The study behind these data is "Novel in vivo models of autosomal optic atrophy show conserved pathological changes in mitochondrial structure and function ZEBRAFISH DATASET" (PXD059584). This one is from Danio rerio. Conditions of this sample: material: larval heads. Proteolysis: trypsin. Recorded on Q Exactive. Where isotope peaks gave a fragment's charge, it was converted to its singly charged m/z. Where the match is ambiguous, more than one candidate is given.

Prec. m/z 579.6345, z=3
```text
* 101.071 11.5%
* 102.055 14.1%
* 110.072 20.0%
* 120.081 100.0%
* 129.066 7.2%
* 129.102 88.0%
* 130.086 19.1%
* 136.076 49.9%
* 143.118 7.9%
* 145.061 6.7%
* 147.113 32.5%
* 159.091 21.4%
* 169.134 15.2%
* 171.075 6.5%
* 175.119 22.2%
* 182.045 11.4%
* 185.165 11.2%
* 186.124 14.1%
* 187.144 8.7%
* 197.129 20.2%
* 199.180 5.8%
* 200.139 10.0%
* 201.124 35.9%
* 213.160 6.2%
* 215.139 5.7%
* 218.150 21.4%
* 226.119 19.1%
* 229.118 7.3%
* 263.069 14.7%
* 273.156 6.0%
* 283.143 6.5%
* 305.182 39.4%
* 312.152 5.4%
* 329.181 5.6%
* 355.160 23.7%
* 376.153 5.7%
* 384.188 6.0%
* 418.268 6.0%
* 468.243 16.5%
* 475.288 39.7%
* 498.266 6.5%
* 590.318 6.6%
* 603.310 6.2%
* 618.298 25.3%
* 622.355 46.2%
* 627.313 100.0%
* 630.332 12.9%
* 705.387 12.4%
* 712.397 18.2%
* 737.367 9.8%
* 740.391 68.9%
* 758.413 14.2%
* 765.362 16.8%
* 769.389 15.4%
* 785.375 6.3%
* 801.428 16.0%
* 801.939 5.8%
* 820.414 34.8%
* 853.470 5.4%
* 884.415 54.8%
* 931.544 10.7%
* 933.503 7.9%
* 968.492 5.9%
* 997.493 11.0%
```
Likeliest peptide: SGKPQELLDM[Oxidation]FGISAK
Match confidence: near certain
Chemical formula: C76H125N19O25S
Theoretical neutral mass: 1735.8815 Da
Matched intensity: 71%
Cleavages seen: 13 of 15
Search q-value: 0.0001
Protein match: transketolase (tktb, Q6PHI8)
Residues: 598-613
Observed mass: 1735.882 Da
Order not shown by the fragments: S1-G2, P4-Q5
Ions assigned:
101.071	imm Q
102.055	imm E
120.081	imm F
129.102	y1-H2O
130.086	y1-NH3
145.061	b2
147.113	y1
186.124	int(GK)
200.139	y2-H2O
201.124	y2-NH3
218.150	y2
226.119	int(PQ)
229.118	int(LD)
263.069	int(DM[Oxidation])
273.156	b3
305.182	y3
329.181	int(GISA)
355.160	int(PQE)
376.153	int(LDM[Oxidation])
418.268	y4
468.243	int(PQEL)
475.288	y5
498.266	b5
622.355	y6
627.313	b6
712.397	a7
740.391	b7
769.389	y7
820.414	y8-CH4SO
853.470	b8
884.415	y8
933.503	y9-CH4SO
968.492	b9
997.493	y9